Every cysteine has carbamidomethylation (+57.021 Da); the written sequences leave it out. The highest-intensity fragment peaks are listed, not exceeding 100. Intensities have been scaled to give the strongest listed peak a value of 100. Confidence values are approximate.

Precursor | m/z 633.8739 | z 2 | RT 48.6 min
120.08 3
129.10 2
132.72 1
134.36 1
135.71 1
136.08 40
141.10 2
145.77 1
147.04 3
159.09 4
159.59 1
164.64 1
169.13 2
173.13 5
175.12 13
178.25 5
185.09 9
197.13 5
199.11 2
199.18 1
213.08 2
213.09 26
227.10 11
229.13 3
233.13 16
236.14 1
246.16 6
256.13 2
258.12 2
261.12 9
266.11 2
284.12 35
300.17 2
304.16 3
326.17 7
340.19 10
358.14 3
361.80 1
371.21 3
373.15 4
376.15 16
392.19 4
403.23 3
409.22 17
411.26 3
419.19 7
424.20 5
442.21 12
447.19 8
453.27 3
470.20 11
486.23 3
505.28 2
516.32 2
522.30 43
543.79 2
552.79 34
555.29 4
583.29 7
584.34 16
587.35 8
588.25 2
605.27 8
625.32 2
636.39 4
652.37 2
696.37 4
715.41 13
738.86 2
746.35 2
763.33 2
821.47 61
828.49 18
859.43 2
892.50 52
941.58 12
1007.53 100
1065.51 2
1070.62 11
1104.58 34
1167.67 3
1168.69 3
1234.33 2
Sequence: VPEILQAIVER
Confidence: 90%
Lower-ranked matches: n/a
From protein: Elongation factor 4 (lepA, A0A2D3L8F6) | Position in protein: 166-176 | Species: Prevotella intermedia | Measured neutral mass: 1265.733 Da | Specificity: one end was not made by the enzyme | Residues whose order the peaks leave open: none
Matched peaks:
- y7, 828.49
- y10++, 584.34
- y6, 715.41
- y1, 175.12
- y8, 941.58
- y9, 1070.62
- y5, 587.35
- b3, 326.17
- b2, 197.13
- y10, 1167.67
- y3, 403.23
- y2, 304.16
- y4, 516.32
- a2, 169.13

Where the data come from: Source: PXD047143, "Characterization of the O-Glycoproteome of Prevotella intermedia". Species of origin: Prevotella intermedia ATCC 25611 = DSM 20706. Proteins were digested with trypsin. Instrument = Orbitrap Fusion Lumos.